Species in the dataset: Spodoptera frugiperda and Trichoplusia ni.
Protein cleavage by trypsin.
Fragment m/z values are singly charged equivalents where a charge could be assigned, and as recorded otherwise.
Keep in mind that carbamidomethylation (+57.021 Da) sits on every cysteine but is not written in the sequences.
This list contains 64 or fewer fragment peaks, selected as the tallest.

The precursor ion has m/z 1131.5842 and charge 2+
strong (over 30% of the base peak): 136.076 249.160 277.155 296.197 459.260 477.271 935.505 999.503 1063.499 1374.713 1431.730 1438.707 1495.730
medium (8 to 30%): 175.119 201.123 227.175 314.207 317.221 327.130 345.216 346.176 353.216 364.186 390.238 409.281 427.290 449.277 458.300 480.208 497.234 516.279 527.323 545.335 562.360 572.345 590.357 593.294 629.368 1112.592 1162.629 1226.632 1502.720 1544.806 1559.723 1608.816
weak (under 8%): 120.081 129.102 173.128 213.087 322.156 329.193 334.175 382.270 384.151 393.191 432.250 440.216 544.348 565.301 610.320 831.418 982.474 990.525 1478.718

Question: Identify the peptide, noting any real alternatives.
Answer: YLLSLLGPDNLPANQM[Oxidation]LAM[Oxidation]R [confident]

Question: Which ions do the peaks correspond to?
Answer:
* 175.12 = y1
* 322.16 = y2
* 393.19 = y3
* 1063.50 = y9
* 1502.72 = y13
* 1559.72 = y14
* 277.16 = b2
* 390.24 = b3
* 477.27 = b4
* 590.36 = b5
* 329.19 = y3-CH4SO
* 831.42 = y7-CH4SO
* 999.50 = y9-CH4SO
* 1112.59 = y10-CH4SO
* 1226.63 = y11-CH4SO
* 1438.71 = y13-CH4SO
* 1495.73 = y14-CH4SO
* 1608.82 = y15-CH4SO
* 459.26 = b4-H2O
* 572.35 = b5-H2O
* 249.16 = a2
* 449.28 = a4
* 562.36 = a5
* 296.20 = internal LLS-H2O
* 314.21 = internal LLS
* 327.13 = internal PDN
* 384.15 = internal GPDN
* 427.29 = internal LLSL
* 440.22 = internal PDNL
* 136.08 = imm Y

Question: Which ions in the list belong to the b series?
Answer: b2, b3, b4 and b5.

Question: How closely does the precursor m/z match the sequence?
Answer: Theory gives m/z 1131.5847; the error is then -0.4 ppm.